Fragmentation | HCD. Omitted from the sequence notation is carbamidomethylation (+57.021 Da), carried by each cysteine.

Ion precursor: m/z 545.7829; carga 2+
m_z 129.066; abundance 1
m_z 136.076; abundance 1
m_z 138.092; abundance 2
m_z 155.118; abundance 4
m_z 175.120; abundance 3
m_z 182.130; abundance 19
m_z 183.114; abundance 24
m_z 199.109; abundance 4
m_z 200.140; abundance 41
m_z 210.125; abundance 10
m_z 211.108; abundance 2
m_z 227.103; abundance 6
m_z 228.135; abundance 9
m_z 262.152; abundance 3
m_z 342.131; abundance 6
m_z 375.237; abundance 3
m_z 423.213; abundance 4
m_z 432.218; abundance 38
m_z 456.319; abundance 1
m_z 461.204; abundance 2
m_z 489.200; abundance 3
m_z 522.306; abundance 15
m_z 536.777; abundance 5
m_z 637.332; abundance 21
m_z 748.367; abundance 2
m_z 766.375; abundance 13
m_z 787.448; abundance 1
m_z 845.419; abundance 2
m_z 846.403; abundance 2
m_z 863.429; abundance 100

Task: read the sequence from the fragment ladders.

Given a precursor m/z of 545.7829 and a charge of 2+, the neutral mass equals 1089.551 Da.

Starting from water plus a proton (19.018), the y series reads from the C-terminus:
y1 175.120: +156.102 = R
y2 262.152: +87.032 = S
y3 375.237: +113.085 = L/I
y4 522.306: +147.069 = F
y5 637.332: +115.026 = D
y6 766.375: +129.043 = E
y7 863.429: +97.054 = P
From: last y ion; to: whole peptide (MH+); difference: 227.13 = maybe A + R, or L/I + N, or Q + V; order not shown

Putting the steps together: <227.13>PEDFLSR. This is not a full sequence. Read L as L or I.

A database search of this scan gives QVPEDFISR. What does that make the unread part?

227.13: QV, 227.127 by calculation
Whole peptide: calculated 1089.545 Da, measured 1089.551.

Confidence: secure, 99%
Ion assignments:
y1: 175.120
int(PE-CO): 199.109
a2: 200.140
b2-H2O: 210.125
b2-NH3: 211.108
int(PE): 227.103
b2: 228.135
y2: 262.152
int(PED): 342.131
y3: 375.237
y7-H2O++: 423.213
y7++: 432.218
int(PEDF): 489.200
y4: 522.306
parent-H2O++: 536.777
y5: 637.332
y6-H2O: 748.367
y6: 766.375
y7-H2O: 845.419
y7-NH3: 846.403
y7: 863.429